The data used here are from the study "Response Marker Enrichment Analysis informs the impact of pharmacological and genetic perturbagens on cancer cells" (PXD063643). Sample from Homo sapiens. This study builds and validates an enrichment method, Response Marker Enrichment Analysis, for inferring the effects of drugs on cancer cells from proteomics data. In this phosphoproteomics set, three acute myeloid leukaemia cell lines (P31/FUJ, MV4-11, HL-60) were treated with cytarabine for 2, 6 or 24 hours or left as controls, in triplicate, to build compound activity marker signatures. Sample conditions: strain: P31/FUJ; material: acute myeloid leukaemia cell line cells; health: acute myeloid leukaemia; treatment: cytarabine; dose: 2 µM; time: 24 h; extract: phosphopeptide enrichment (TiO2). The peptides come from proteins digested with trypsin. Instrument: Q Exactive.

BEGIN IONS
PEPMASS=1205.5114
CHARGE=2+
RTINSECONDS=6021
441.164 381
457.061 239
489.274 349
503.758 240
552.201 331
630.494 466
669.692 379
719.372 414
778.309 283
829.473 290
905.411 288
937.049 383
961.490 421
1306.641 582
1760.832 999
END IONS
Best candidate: [Gln->pyro-Glu]-QQDS[Phospho]QPEEVMDVLEMVENVK (90%)
Modifications: cyclisation to pyroglutamate on the N-terminus and phosphorylation on S4; Monoisotopic mass: 2409.0117 Da; Share of listed intensity explained: 56%; Backbone bonds with an ion: 5 of 19; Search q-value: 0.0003; Order not fixed by the main ion series: Q1-Q5, P6-V9, M10-V12, L13-E14, M15-V16, E17-K20
Peak annotations:
489.274  y(4)
552.201  b(5)-H3PO4
719.372  y(6)
778.309  b(7)-H3PO4
961.490  y(8)
1306.641  y(11)
1760.832  y(15)